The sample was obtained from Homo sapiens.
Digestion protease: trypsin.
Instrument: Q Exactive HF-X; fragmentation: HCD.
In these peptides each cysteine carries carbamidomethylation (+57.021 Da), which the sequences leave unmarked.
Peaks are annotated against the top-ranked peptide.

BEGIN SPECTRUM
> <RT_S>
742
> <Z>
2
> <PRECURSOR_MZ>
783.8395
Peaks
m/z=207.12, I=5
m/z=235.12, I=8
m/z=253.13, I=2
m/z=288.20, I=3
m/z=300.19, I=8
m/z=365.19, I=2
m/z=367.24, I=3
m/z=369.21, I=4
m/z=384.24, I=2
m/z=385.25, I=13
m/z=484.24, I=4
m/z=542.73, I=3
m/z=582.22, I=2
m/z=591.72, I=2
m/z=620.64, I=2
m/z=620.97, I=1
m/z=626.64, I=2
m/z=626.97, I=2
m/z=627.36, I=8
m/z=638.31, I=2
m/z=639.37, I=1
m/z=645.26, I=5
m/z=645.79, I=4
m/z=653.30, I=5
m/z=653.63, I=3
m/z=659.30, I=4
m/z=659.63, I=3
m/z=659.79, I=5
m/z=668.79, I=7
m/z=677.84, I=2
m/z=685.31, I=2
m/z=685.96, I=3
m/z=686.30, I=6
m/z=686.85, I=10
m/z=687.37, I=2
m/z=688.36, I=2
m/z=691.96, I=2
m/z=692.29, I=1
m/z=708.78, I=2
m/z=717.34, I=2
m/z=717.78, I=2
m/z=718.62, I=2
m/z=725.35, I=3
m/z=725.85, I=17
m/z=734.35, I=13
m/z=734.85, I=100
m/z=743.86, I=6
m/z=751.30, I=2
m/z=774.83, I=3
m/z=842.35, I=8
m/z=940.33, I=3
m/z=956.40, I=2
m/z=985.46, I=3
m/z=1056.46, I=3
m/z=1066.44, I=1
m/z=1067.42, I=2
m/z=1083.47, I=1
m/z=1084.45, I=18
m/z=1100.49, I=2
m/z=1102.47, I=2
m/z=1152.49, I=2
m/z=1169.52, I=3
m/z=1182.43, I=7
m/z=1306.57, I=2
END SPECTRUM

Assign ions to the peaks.
288.20 y2, 385.25 y3, 627.36 y6, 985.46 y9, 1100.49 y10, 300.19 b2, 582.22 b4, 940.33 b7, 1182.43 b10, 591.72 b10++, 708.78 b12++, 367.24 y3-H2O, 725.35 y7-NH3, 1083.47 y10-NH3, 1169.52 y11-H3PO4, 1306.57 y12-H3PO4, 369.21 b3-H3PO4, 484.24 b4-H3PO4, 842.35 b7-H3PO4, 956.40 b9-H3PO4, 1084.45 b10-H3PO4, 542.73 b10-H3PO4++, 659.79 b12-H3PO4++, 734.85 prec-H3PO4++, 774.83 prec-H2O++, 207.12 int(PH-CO), 235.12 int(PH)

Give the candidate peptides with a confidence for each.
R(+6)HS(ph)DENDGGQPHK(+4) (near certain)

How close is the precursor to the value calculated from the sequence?
The calculated value is m/z 783.8381, and the resulting error is +1.7 ppm.

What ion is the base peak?
The ion observed at m/z 734.85 is prec-H3PO4++. It represents the whole peptide after loss of phosphoric acid.

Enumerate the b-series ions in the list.
b2, b4, b7, b10 and b12.